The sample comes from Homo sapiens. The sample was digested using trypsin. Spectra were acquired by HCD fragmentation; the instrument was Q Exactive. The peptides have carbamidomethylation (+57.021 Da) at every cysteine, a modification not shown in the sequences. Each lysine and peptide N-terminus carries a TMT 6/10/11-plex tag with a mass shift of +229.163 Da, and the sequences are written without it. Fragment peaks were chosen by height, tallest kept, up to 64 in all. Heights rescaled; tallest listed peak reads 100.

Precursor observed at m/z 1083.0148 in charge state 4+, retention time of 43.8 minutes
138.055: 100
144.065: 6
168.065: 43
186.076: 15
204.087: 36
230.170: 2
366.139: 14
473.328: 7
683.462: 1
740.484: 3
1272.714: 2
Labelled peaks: nothing assigned
Top hit: not identified
Observed mass: 4328.030 Da